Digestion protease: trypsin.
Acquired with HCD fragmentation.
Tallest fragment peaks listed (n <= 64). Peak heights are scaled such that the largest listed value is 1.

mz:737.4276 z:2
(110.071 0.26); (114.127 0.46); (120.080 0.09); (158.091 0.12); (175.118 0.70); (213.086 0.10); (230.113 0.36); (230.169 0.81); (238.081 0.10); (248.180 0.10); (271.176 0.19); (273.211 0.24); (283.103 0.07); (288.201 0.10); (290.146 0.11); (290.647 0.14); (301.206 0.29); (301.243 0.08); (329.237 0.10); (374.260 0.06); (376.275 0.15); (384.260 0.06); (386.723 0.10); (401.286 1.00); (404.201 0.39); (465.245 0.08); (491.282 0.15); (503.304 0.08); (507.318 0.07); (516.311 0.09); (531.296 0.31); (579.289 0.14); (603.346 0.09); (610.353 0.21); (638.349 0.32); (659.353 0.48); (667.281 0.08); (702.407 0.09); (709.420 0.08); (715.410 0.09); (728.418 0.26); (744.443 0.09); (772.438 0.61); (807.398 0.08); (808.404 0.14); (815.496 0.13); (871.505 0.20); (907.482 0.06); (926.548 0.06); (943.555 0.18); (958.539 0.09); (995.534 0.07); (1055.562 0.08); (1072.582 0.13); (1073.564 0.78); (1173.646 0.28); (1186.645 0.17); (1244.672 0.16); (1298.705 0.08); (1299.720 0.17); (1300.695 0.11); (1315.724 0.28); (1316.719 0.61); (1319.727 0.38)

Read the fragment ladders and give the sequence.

The neutral mass is 1472.841 Da for the 2+ precursor at m/z 737.4276.

The y ladder begins at 19.018 (water plus a proton) and is read from the C-terminus:
y1 175.118: +156.100 = R
y2 288.201: +113.083 = L/I
y3 401.286: +113.085 = L/I
y4 516.311: +115.025 = D
y5 603.346: +87.035 = S
y6 702.407: +99.061 = V
y7 815.496: +113.089 = L/I
y8 943.555: +128.059 = Q
y10 1173.646: +230.091 = a gap that may be E + T, or M + V (this step gives no order)
What is left from the last y ion to MH+: 300.20 = A with the terminal +229.16

b series, read from the N-terminus, starting from a proton (1.007):
b1 301.206: +300.199 = A with the terminal +229.16
b3 531.296: +230.090 = a gap that may be E + T, or M + V (this step gives no order)
b4 659.353: +128.057 = Q
b5 772.438: +113.085 = L/I
b6 871.505: +99.067 = V
b7 958.539: +87.034 = S
b8 1073.564: +115.025 = D
b9 1186.645: +113.081 = L/I
b10 1299.720: +113.075 = L/I
MH+ - H2O - last b ion: 156.12 = R

That gives (tmt)-A<gap 230.090>QLVSDLLR; these steps do not settle the rest. Each L may be isoleucine.

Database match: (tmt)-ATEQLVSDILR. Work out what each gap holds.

Gap 230.090 -> TE (230.090)
Peptide mass: 1472.840 Da (calculated).

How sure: 99%
Fragment annotation: y(1)-NH3 (158.09), y(1) (175.12), whole tag (230.17), y(2)-NH3 (271.18), a(1) (273.21), y(2) (288.20), b(1) (301.21), a(2) (374.26), y(3)-NH3 (384.26), y(3) (401.29), a(3) (503.30), y(4) (516.31), b(3) (531.30), y(5) (603.35), b(4) (659.35), y(6) (702.41), precursor-H2O^2 (728.42), a(5) (744.44), b(5) (772.44), y(7) (815.50), b(6) (871.51), y(8) (943.56), b(7) (958.54), b(8)-H2O (1055.56), b(8) (1073.56), y(10) (1173.65), b(9) (1186.65), b(10) (1299.72)